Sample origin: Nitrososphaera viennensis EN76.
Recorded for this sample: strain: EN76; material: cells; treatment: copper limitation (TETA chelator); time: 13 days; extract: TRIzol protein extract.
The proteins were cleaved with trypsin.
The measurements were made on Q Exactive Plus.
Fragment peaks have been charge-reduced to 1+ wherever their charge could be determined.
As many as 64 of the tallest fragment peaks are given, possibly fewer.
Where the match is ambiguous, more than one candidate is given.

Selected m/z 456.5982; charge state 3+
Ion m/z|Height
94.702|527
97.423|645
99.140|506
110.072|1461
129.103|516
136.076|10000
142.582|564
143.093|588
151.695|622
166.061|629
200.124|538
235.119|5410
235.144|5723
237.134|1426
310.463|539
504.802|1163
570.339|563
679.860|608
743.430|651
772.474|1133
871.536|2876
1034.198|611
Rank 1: VYPHVILRENK - 90%
Mods: none | Precursor error: +0.5 ppm | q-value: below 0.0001 | Protein match: 50S ribosomal protein L10e (rpl10e, A0A060HGS7) | Protein's organism: Nitrososphaera viennensis | Measured neutral mass: 1366.773 Da | Order not fixed by the main ion series: V1-P3, I6-K11
Peak assignments: immonium Y 136.076, a2 235.144, internal PH 235.119, y7 871.536, immonium H 110.072, internal HV 237.134, y8(2+) 504.802, y6 772.474, y1-18 129.103